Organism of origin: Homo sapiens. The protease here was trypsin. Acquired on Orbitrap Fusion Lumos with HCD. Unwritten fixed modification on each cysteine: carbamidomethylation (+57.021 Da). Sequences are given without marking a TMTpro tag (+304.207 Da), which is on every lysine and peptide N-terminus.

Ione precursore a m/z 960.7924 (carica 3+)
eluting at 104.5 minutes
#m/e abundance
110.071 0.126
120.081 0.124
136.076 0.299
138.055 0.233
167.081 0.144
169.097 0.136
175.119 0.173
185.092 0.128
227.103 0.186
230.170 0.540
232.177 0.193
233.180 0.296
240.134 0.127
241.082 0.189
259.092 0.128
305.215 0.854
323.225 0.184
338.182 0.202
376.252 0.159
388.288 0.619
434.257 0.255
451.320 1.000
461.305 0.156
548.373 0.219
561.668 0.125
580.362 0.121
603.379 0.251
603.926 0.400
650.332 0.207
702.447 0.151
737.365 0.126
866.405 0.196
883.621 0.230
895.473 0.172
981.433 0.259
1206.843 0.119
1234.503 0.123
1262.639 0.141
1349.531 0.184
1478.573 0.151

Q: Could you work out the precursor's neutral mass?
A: A neutral mass of 2879.355 Da follows from (m/z − 1.00728) × 3.

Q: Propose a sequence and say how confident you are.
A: ESESEDS(+79.97)S(+79.97)DDEPLIKK
Probability: 99%

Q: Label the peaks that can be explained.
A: 305.215 -> intact tag, 434.257 -> b(1), 451.320 -> y(1), 603.926 -> y(5)++, 650.332 -> b(3), 737.365 -> b(4), 866.405 -> b(5), 883.621 -> y(2), 981.433 -> b(6), 1206.843 -> y(5)

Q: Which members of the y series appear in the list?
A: y1, y2 and y5.

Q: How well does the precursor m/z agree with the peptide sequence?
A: A theoretical m/z of 960.7922 puts the error at +0.2 ppm.

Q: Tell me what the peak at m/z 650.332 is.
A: The peak at m/z 650.332 comes from b(3), that is, the first 3 residues (ESE), charge 1+.

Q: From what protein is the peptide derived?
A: Protein DEK (DEK, P35659), residues 300 to 315.